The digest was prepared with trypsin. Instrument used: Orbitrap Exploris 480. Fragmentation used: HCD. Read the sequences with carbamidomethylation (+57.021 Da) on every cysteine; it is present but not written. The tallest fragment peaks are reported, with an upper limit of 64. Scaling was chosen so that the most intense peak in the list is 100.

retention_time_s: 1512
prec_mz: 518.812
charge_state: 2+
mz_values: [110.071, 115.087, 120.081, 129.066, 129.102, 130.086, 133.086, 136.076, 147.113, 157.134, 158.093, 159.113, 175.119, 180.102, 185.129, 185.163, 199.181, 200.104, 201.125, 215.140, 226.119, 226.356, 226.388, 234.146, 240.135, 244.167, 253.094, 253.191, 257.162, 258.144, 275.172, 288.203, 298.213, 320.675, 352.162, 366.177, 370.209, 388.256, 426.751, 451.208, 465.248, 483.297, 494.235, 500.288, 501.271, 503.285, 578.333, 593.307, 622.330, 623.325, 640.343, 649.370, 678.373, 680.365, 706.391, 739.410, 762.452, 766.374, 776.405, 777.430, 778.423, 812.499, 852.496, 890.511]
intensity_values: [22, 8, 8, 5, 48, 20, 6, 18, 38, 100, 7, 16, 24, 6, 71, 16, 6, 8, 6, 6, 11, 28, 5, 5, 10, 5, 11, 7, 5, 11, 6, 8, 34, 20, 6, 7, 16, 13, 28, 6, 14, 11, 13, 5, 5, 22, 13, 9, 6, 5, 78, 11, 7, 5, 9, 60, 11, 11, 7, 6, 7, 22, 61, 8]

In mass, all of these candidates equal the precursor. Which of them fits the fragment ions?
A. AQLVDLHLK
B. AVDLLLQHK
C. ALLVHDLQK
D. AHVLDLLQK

C; ALLVHDLQK. Matched b and y fragment ions: 5 for A, 3 for B, 16 for C and 7 for D.

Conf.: almost certain, 99%
Peak identities: 147.113: y1 +K, 275.172: y2 +Q, 388.256: y3 +L, 503.285: y4 +D, 640.343: y5 +H, 320.675: y5 2+, 739.410: y6 +V, 370.209: y6 2+, 852.496: y7 +L, 426.751: y7 2+, 483.297: y8 2+ +L, 185.129: b2 +AL, 298.213: b3 +L, 649.370: b6 +VHD, 762.452: b7 +L, 890.511: b8 +Q, 129.102: y1-H2O, 130.086: y1-NH3, 257.162: y2-H2O, 258.144: y2-NH3, 622.330: y5-H2O, 157.134: a2, 253.094: internal-HD, 352.162: internal-VHD, 366.177: internal-HDL, 465.248: internal-LVHD, 494.235: internal-HDLQ, 110.071: H immonium